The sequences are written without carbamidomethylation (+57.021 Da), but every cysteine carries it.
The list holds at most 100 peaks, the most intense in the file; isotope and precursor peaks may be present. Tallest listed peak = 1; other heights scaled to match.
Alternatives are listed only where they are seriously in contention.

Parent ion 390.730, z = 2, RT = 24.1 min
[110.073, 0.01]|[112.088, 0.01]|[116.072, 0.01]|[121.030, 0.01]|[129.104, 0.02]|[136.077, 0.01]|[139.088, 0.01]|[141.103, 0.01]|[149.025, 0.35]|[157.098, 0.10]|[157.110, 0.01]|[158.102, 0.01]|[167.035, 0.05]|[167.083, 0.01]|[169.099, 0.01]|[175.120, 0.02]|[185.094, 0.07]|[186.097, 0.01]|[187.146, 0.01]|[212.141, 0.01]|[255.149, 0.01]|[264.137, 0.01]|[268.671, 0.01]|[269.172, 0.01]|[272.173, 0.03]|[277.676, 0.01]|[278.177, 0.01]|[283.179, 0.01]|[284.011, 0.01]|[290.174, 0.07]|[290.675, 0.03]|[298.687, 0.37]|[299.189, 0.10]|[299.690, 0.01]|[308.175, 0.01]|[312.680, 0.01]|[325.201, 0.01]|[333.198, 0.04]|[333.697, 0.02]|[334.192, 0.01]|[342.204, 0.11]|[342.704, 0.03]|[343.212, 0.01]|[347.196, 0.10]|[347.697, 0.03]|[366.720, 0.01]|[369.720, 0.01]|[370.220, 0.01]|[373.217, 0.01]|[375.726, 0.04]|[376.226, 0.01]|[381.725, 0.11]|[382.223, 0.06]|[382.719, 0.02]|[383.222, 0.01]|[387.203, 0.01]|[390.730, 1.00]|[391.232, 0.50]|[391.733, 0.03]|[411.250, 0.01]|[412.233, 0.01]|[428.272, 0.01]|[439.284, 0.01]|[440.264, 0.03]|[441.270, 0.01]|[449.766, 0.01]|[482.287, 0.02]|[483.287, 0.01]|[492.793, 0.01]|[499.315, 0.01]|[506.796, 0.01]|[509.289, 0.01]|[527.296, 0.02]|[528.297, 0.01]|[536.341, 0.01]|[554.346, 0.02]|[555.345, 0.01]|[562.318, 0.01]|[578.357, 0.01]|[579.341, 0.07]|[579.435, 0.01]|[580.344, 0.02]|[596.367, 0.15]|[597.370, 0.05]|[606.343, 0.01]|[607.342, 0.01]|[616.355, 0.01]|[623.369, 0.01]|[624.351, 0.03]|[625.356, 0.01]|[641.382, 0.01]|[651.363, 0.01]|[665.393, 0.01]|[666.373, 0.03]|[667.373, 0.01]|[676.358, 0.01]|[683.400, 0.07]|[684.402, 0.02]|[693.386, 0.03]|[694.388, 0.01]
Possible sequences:
1. PSPARPR [99%]
Bond coverage: 6 of 6
Interpreted peaks: {"112.088": "immonium R-NH3", "141.103": "PA-CO internal", "157.098": "a2", "157.110": "y1-H2O", "158.102": "a2 isotope", "167.083": "b2-H2O", "169.099": "PA internal", "175.120": "y1", "185.094": "b2", "186.097": "b2 isotope", "255.149": "b5^2", "264.137": "b3-H2O", "272.173": "y2", "290.174": "y5-NH3^2", "290.675": "y5-NH3^2 isotope", "298.687": "y5^2", "299.189": "y5^2 isotope", "299.690": "y5^2 2nd isotope", "325.201": "PAR internal", "333.198": "y6-H2O^2", "333.697": "y6-H2O^2 isotope", "342.204": "y6^2", "342.704": "y6^2 isotope", "381.725": "prec-H2O^2", "382.223": "prec-H2O^2 isotope", "390.730": "prec^2", "391.232": "prec^2 isotope", "391.733": "prec^2 2nd isotope", "411.250": "y3-NH3", "412.233": "SPAR internal", "428.272": "y3", "482.287": "y4-NH3", "483.287": "y4-NH3 isotope", "499.315": "y4", "509.289": "b5", "579.341": "y5-NH3", "580.344": "y5-NH3 isotope", "596.367": "y5", "597.370": "y5 isotope", "606.343": "b6", "607.342": "b6 isotope", "665.393": "y6-H2O", "666.373": "y6-NH3", "667.373": "y6-NH3 isotope", "683.400": "y6", "684.402": "y6 isotope"}

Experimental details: The sample analysed here came from Homo sapiens. The fragments were produced by HCD.